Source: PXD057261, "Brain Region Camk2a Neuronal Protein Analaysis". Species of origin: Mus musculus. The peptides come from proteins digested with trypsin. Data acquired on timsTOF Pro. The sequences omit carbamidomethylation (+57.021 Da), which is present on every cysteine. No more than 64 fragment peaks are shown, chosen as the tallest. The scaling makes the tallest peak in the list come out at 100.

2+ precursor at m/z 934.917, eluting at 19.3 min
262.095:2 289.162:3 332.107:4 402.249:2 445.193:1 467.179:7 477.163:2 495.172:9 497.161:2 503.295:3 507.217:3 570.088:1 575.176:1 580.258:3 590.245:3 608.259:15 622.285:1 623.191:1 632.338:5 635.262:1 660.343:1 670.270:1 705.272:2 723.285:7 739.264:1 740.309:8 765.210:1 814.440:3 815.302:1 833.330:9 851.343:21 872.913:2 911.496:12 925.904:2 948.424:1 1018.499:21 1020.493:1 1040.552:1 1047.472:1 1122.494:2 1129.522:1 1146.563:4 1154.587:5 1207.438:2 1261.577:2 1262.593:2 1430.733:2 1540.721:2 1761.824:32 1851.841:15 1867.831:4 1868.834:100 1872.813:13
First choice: TDDYLDQP(+15.99)CLETINR
P(correct): 0.75
Neutral mass: 1867.819 Da
Assigned peaks: 289.162 (y2) | 332.107 (b3) | 402.249 (y3) | 467.179 (a4) | 477.163 (b4-H2O) | 495.172 (b4) | 503.295 (y4) | 580.258 (a5) | 590.245 (b5-H2O) | 608.259 (b5) | 622.285 (y10-H2O^2+) | 632.338 (y5) | 705.272 (b6-H2O) | 723.285 (b6) | 833.330 (b7-H2O) | 851.343 (b7) | 1018.499 (y8) | 1129.522 (y9-NH3) | 1146.563 (y9) | 1261.577 (y10) | 1868.834 (parent)